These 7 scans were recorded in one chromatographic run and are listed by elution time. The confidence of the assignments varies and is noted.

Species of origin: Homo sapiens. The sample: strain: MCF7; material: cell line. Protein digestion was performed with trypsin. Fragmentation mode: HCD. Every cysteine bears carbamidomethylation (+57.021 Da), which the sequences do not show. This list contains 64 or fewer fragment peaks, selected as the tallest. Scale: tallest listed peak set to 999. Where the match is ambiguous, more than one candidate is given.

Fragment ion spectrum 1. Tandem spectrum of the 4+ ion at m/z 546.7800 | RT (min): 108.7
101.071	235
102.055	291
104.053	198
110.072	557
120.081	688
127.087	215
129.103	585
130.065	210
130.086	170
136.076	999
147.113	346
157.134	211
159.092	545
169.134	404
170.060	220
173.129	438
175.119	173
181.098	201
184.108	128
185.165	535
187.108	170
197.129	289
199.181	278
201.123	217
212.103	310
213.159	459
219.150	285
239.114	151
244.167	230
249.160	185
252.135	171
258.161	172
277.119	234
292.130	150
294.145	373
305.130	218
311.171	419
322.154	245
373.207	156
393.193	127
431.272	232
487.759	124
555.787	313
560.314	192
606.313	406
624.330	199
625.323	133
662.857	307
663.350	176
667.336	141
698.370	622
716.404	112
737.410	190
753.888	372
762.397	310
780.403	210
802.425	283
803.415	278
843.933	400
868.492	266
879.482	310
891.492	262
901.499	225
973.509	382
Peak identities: imm. Q (101.07) | imm. E (102.06) | imm. H (110.07) | y1-18 (129.10) | y1-17 (130.09) | imm. Y (136.08) | y1 (147.11) | imm. W (159.09) | int(PV-28) (169.13) | a2 (184.11) | int(PV) (197.13) | b2 (212.10) | int(TH) (239.11) | int(YQ) (292.13) | b3-17 (294.15) | b3 (311.17) | y6-18^2 (393.19) | y3 (431.27) | y9^2 (555.79) | y4 (560.31) | y10^2 (606.31) | y11^2 (662.86) | y12^2 (698.37) | y13-17^2 (753.89) | y13^2 (762.40) | y6 (803.42) | y14^2 (843.93) | y8 (973.51)
Interpretation: NPVWYQALTHGLNEEQRK via the M+1 peak
Estimated confidence: probable
Taxon: Homo sapiens
Measured neutral mass: 2183.091 Da (M+1 peak)

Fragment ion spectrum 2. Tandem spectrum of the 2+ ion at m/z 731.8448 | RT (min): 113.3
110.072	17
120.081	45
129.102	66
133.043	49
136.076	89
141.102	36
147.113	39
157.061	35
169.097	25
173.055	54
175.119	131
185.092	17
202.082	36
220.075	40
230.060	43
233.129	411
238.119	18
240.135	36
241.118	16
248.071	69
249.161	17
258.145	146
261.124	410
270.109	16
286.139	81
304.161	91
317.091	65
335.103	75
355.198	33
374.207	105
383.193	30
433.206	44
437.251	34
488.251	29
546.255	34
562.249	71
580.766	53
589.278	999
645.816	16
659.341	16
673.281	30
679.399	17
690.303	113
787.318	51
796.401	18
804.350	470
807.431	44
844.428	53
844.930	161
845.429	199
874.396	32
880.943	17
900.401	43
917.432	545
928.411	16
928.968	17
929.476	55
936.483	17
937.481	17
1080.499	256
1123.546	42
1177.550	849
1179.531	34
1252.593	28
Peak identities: imm. Y (136.08) | b2 (173.06) | y1 (175.12) | int(PY-28) (233.13) | a3 (258.15) | int(PY) (261.12) | b3 (286.14) | y2 (304.16) | a4 (355.20) | int(IPY) (374.21) | b4 (383.19) | y3 (433.21) | int(PYLN) (488.25) | b5 (546.26) | y4 (562.25) | y9-17^2 (580.77) | y9^2 (589.28) | y10^2 (645.82) | b6 (659.34) | y5-17 (673.28) | y5 (690.30) | y6-17 (787.32) | y6 (804.35) | y7-17 (900.40) | y7 (917.43) | y8 (1080.50) | y9 (1177.55)
Interpretation: N[Deamidated]GIPYLNQEEER
Estimated confidence: secure
Error: +1.0 ppm
Taxon: Homo sapiens
Measured neutral mass: 1461.675 Da

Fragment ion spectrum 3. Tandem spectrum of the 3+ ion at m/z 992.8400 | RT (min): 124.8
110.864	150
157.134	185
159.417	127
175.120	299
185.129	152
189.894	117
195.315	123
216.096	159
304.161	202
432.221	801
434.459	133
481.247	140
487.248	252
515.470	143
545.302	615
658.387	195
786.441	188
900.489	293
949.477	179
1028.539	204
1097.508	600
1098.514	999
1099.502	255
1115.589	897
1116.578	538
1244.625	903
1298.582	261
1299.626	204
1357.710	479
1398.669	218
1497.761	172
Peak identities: a2 (157.13) | y1 (175.12) | b2 (185.13) | int(SQ) (216.10) | y2 (304.16) | y3 (432.22) | y4 (545.30) | y5 (658.39) | y6 (786.44) | y7 (900.49) | y8 (1028.54) | y9 (1115.59) | y10 (1244.63) | y11 (1357.71)
Interpretation: LASSEGFQKPSASLSQLESQNQLLQER via the M+1 peak
Estimated confidence: favoured
Not ruled out: LASSEGFQ[Deamidated]KPSASLSQLESQNQLLQER, outside chance; LASSEGFQKPSASLSQ[Deamidated]LESQNQLLQER, outside chance
Taxon: Homo sapiens
Measured neutral mass: 2975.498 Da (M+1 peak)

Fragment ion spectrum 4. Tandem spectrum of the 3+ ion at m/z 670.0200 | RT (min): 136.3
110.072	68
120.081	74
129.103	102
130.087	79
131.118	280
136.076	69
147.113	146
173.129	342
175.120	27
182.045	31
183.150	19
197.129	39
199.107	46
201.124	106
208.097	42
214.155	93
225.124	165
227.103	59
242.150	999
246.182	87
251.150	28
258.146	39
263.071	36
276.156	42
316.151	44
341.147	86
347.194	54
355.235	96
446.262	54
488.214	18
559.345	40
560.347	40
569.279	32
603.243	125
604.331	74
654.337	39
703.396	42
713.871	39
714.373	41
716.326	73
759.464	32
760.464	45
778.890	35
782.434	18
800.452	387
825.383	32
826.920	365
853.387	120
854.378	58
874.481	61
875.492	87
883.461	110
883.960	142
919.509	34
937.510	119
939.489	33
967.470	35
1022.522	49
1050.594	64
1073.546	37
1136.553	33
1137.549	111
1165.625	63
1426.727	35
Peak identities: imm. H (110.07) | imm. F (120.08) | y1-18 (129.10) | y1-17 (130.09) | y1 (147.11) | int(SL-28) (173.13) | int(PV) (197.13) | int(PE-28) (199.11) | int(SL) (201.12) | a2 (214.16) | b2-17 (225.12) | int(PE) (227.10) | b2 (242.15) | int(IH) (251.15) | y2-18 (258.15) | y2 (276.16) | int(PEN) (341.15) | y3 (347.19) | b3 (355.24) | int(PENF) (488.21) | int(PENFD) (603.24) | y6 (604.33) | y7 (703.40) | y13^2 (713.87) | y13^2+i (714.37) | int(PENFDI) (716.33) | y8 (800.45) | y15^2 (826.92) | y16^2 (883.46) | y16^2+i (883.96) | y9-18 (919.51) | y9 (937.51) | y10 (1050.59) | y11 (1165.63) | y13 (1426.73)
Interpretation: LQLPENFDIHPVGSLAEK via the M+1 peak
Estimated confidence: probable
Taxon: Homo sapiens
Measured neutral mass: 2007.038 Da (M+1 peak)

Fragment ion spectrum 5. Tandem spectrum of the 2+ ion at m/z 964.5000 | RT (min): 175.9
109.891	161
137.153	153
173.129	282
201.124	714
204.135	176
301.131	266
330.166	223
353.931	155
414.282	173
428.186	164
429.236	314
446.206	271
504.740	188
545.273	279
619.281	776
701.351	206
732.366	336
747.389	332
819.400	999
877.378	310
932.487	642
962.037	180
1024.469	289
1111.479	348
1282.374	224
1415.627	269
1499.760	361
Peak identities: a2 (173.13) | b2 (201.12) | y2 (204.14) | int(WN) (301.13) | int(TID) (330.17) | b4 (429.24) | y5 (619.28) | y6 (732.37) | y7 (819.40) | y8 (932.49) | y13 (1499.76)
Interpretation: VTIDPENNLISIWNN[Deamidated]GK
Estimated confidence: probable
Error: +8.7 ppm
Taxon: Homo sapiens
Measured neutral mass: 1926.985 Da

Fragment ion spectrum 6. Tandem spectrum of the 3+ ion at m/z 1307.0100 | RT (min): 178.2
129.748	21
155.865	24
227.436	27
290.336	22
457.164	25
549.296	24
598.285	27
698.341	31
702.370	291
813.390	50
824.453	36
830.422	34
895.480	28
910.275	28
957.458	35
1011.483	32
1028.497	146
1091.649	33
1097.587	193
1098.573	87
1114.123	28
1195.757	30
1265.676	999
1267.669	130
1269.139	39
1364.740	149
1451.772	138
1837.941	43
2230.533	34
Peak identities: y10^2 (549.30) | int(PTEAAQ) (598.29) | b7 (698.34) | y6 (702.37) | b17^2 (813.39) | y16-18^2 (824.45) | y7 (830.42) | b10 (957.46) | b11-17 (1011.48) | b11 (1028.50) | y10 (1097.59) | y12 (1265.68) | b27-17^2 (1269.14) | y13 (1364.74) | y14 (1451.77) | y18 (1837.94)
Interpretation: QKGDTPASATAPTEAAQIISAAGDTLSVPAPAVQPEESLK via the M+1 peak
Estimated confidence: probable
Taxon: Homo sapiens
Measured neutral mass: 3918.008 Da (M+1 peak)

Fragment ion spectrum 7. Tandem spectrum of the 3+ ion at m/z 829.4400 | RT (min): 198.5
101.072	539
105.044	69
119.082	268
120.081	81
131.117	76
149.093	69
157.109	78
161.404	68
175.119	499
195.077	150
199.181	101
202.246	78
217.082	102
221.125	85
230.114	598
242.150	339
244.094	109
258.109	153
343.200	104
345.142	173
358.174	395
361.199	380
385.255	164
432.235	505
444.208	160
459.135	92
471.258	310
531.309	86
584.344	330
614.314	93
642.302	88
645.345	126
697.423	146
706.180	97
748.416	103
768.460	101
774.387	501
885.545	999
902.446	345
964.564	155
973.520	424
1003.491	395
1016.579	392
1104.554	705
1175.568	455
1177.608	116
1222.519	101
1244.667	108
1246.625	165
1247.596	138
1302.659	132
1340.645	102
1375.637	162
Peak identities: imm. Q (101.07) | y1-18 (157.11) | y1 (175.12) | b2 (230.11) | int(QL) (242.15) | int(EN) (244.09) | int(QE) (258.11) | int(TLQ) (343.20) | b3 (358.17) | y2 (361.20) | y3 (432.24) | b4 (471.26) | y4 (531.31) | b5 (584.34) | y5 (645.35) | b6 (697.42) | b7 (768.46) | y6 (774.39) | y7 (902.45) | b9-18 (964.56) | y8 (1003.49) | y9 (1104.55) | y10 (1175.57) | y11 (1246.63) | y12 (1375.64)
Interpretation: TQQLLLATLQEAATTQENVAWR via the M+1 peak
Estimated confidence: probable
Taxon: Homo sapiens
Measured neutral mass: 2485.298 Da (M+1 peak)